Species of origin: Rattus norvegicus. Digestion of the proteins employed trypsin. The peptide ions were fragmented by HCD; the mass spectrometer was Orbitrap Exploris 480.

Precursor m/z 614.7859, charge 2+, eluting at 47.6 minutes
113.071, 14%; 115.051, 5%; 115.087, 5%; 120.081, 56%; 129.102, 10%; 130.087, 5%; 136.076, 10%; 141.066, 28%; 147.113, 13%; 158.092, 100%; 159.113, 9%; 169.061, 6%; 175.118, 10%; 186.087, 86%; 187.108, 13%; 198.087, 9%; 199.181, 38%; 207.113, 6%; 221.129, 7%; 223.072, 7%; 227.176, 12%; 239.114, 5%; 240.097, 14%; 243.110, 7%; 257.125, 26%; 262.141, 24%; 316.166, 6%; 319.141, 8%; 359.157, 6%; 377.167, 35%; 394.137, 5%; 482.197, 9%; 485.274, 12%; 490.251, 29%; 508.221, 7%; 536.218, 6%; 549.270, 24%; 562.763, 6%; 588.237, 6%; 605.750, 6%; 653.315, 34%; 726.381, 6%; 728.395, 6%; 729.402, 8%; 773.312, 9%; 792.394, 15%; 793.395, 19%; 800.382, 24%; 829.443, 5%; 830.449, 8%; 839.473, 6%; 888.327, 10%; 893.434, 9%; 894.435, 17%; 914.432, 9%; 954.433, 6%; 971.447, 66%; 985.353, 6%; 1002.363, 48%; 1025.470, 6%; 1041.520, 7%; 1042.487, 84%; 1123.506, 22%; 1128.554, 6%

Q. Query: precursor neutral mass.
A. Neutral mass: 1227.557 Da; formula: (m/z − 1.00728) × 2.

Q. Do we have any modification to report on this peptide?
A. Yes, specifically methylthio (MMTS) blocking on C9.

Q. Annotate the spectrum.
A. 175.12 y1 +R; 588.24 y4 +TYC[+45.9877]; 773.31 y6 +NA; 888.33 y7 +D; 1002.36 y8 +N; 227.18 b2 +II; 158.09 y1-NH3; 985.35 y8-NH3; 199.18 a2; 136.08 imm Y

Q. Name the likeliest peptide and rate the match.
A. IINDNATYC[+45.9877]R - 0.90

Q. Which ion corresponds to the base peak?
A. The signal at m/z 158.092 corresponds to y1-NH3, namely the last residue (R), charge 1+ after loss of ammonia.

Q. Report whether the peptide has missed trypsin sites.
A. Count: 0.

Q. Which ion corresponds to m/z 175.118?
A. m/z: 175.118 | Ion: y1 | Description: the last residue (R), charge 1+